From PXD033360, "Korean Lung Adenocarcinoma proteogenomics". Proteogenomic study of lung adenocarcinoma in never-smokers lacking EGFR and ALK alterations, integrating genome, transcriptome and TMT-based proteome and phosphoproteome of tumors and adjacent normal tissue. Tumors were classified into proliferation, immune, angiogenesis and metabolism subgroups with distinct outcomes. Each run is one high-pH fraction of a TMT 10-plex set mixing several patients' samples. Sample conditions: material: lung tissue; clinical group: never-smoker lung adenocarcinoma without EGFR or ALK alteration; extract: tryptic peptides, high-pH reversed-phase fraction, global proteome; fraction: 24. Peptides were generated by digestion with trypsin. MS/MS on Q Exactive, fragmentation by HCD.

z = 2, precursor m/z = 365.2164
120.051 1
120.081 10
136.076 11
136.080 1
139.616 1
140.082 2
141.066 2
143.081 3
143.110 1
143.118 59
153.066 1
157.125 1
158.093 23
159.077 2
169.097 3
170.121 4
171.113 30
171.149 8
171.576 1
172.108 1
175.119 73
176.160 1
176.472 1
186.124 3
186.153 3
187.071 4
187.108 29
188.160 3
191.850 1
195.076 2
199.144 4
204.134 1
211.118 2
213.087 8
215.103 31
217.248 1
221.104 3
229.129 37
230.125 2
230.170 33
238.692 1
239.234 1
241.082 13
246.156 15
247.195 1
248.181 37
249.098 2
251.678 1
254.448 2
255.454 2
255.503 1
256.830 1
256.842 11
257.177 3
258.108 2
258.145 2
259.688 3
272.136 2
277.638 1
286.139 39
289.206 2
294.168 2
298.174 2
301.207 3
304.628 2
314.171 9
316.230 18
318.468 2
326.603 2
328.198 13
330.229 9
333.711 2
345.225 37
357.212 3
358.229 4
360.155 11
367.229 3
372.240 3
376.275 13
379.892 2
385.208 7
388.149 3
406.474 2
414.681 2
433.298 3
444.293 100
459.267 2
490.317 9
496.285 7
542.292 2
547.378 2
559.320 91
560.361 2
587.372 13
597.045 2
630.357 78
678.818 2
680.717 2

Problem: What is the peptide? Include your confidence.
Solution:
- VADVVAR (prob. 99%)

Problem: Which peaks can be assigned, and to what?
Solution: 444.293 (y4+), 559.320 (y5+), 630.357 (y6+), 175.119 (y1+), 143.118 (a2+), 286.139 (b3+), 345.225 (y3+), 229.129 (y2-NH3+), 215.103 (int DV), 171.113 (b2+), 187.108 (int DV-CO), 158.093 (y1-NH3+), 246.156 (y2+), 328.198 (y3-NH3+), 314.171 (int DVV), 171.149 (int VV-CO), 385.208 (b4+), 187.071 (int AD), 199.144 (int VV), 357.212 (a4+), 542.292 (y5-NH3+), 258.145 (a3+), 159.077 (int AD-CO)

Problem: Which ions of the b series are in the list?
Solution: b2, b3 and b4.

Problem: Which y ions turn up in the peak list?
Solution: y1, y2, y3, y4, y5 and y6.